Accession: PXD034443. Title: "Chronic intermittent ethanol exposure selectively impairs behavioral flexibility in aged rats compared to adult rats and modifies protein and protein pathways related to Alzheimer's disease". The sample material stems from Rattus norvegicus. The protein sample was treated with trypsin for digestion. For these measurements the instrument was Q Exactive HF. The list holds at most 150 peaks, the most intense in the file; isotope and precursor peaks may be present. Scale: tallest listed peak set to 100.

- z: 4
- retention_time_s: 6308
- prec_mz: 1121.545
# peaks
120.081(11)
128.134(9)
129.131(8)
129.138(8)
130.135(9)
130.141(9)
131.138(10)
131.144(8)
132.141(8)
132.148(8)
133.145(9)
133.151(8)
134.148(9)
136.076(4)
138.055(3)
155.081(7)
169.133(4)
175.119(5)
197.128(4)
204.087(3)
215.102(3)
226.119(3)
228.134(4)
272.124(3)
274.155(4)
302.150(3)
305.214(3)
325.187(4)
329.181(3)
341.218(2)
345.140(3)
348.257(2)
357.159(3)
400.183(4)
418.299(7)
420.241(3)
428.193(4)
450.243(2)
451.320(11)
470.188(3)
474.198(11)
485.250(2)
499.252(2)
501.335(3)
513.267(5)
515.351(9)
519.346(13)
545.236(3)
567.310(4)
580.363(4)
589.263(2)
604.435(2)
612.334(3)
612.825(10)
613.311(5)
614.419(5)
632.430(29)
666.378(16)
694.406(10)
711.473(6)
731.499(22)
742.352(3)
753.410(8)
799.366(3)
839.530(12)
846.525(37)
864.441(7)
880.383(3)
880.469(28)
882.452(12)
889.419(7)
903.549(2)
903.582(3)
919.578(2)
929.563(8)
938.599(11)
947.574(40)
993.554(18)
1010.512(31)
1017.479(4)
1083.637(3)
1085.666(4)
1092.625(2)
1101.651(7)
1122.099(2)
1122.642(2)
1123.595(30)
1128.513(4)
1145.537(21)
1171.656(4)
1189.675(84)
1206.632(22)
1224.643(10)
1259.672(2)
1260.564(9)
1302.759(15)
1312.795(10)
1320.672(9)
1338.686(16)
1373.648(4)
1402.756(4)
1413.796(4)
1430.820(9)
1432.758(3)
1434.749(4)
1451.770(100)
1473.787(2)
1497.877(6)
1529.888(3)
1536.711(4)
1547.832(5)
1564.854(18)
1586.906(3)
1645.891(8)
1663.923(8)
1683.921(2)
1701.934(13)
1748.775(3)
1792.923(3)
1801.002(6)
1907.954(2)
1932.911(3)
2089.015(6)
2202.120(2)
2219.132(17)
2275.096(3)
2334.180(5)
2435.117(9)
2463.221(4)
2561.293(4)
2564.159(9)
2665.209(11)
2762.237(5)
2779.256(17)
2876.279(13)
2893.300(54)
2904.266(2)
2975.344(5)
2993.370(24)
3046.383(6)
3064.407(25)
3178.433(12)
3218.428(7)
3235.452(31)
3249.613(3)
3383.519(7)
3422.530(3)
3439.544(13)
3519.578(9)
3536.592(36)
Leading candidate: [TMTpro]-LTIVDTPGFGDAVNNTEC[Carbamidomethyl]WRPVAEYIDQQFEQYFR (99%)
PTMs: a TMTpro tag on the N-terminus and carbamidomethylation on C18; Chemical formula: C196[13C]7H297N49[15N]2O62S; Calculated monoisotopic mass: 4482.1551 Da; Intensity explained: 46%; Cleavages seen: 28 of 34; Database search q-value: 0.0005; Source protein: Septin-4 (Septin4, A0A096MJN4); Residues: 185-219; Residues whose order the peaks leave open: D11-V13, P21-E24, Y33-F34
Ions assigned: F immonium (120.081), reporter ion (128.134), reporter ion (129.131), reporter ion (129.138), reporter ion (130.135), reporter ion (130.141), reporter ion (131.138), reporter ion (131.144), reporter ion (132.141), reporter ion (132.148), reporter ion (133.145), reporter ion (133.151), reporter ion (134.148), Y immonium (136.076), int PG (155.081), int PV-CO (169.133), y1 (175.119), int PV (197.128), int VD (215.102), int PGF (302.150), intact tag (305.214), int NTE (345.140), int DAVN (400.183), b1 (418.299), int PGFGD (474.198), y3 (485.250), b2-H2O (501.335), b2 (519.346), int PGFGDA (545.236), a3 (604.435), y4 (613.311), b3-H2O (614.419), b3 (632.430), b4 (731.499), y5 (742.352), b5 (846.525), y6 (889.419), a6 (919.578), b6-H2O (929.563), b6 (947.574), y7 (1017.479), b8-H2O (1083.637), b8 (1101.651), y8-NH3 (1128.513), y8 (1145.537), y9 (1260.564), y10 (1373.648), b11-H2O (1402.756), b12-H2O (1473.787), y11 (1536.711), y15 (1932.911), y16 (2089.015), y17 (2275.096), y18 (2435.117), y19 (2564.159), y20 (2665.209), y21-NH3 (2762.237), y21 (2779.256), y22-NH3 (2876.279), y22 (2893.300), y23-NH3 (2975.344), y24-NH3 (3046.383), y25 (3178.433), y26-NH3 (3218.428), y26 (3235.452), y28-NH3 (3422.530), y28 (3439.544), y29-NH3 (3519.578), y29 (3536.592)